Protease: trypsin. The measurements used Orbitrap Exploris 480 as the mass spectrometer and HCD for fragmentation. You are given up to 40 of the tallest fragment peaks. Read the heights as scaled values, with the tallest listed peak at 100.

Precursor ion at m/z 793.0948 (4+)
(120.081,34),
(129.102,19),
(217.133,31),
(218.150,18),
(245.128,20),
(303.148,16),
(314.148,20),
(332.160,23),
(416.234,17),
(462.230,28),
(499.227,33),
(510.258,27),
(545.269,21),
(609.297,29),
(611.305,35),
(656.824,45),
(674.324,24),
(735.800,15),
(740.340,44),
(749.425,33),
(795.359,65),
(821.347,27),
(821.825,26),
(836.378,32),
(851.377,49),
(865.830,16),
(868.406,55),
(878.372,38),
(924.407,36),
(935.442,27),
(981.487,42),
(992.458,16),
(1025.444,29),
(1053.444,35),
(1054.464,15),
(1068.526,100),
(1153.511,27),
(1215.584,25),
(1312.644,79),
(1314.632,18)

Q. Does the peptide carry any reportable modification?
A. Yes. The peptide carries the following: carbamidomethylation on C1, methylation on K2 and oxidation on M6.

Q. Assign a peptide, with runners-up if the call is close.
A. C(cam)K(me)LEEM(ox)GFQDSDGDSQPFSLQETYEAK
Confidence: good, 90%

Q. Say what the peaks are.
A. [(1068.526, "y9"), (1312.644, "y11"), (868.406, "y7"), (851.377, "y7-17"), (656.824, "y11^2"), (740.340, "y6"), (981.487, "y8"), (878.372, "b7"), (611.305, "y5"), (120.081, "F immonium"), (217.133, "internal PF-28"), (1025.444, "b8"), (510.258, "y4"), (1153.511, "b9"), (821.347, "b6"), (821.825, "b14^2"), (1215.584, "y10"), (674.324, "b5"), (332.160, "internal PFS"), (545.269, "b4"), (314.148, "internal PFS-18"), (245.128, "internal PF"), (129.102, "y1-18"), (218.150, "y2"), (416.234, "b3"), (303.148, "b2"), (735.800, "b12^2")]